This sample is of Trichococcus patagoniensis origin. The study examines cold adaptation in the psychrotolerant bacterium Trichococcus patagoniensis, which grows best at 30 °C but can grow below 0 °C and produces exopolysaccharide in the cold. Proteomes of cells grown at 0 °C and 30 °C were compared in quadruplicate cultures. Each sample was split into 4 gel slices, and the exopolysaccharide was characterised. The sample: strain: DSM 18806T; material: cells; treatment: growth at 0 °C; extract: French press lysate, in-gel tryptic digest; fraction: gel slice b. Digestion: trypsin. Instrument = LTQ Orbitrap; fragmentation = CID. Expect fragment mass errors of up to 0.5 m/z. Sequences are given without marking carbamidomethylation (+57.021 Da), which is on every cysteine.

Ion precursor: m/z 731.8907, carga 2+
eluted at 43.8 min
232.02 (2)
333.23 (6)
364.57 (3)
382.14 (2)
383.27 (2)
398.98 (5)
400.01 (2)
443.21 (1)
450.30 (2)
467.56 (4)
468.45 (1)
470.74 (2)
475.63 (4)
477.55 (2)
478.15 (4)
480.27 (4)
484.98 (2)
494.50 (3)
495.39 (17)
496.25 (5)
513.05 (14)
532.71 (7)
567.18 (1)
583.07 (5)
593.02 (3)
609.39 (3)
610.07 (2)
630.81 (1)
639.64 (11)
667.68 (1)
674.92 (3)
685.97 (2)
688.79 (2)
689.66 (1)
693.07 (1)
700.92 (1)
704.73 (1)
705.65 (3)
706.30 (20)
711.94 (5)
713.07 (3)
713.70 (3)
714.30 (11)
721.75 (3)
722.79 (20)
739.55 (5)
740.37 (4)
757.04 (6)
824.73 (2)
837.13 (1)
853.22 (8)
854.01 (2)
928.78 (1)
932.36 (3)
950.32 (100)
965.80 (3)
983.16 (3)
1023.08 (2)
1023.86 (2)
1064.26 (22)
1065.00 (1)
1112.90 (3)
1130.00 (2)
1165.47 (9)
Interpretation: LALTNPFPEFTGR (firm, 99%)
PTMs: none
Calculated mass: 1461.7616 Da
Precursor error: +3.6 ppm
Share of listed intensity explained: 62%
Backbone bonds with an ion: 7 of 12
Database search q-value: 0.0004
Organism: Trichococcus patagoniensis
Precursor neutral mass: 1461.767 Da
Stretches of unproven order: L1-A2, P8-E9, F10-R13
Identified fragments: y(4) 480.27 | y(6) 706.30 | y(7) 853.22 | y(8) 950.32 | y(8) 2+ 475.63 | y(9) 1064.26 | y(9) 2+ 532.71 | y(10) 1165.47 | y(11) 2+ 639.64 | b(4) 398.98 | b(5) 513.05 | b(6) 610.07 | b(9) 983.16 | y(8)-H2O 932.36 | b(6)-NH3 593.02 | p-H2O 2+ 722.79 | b(4) iso1 400.01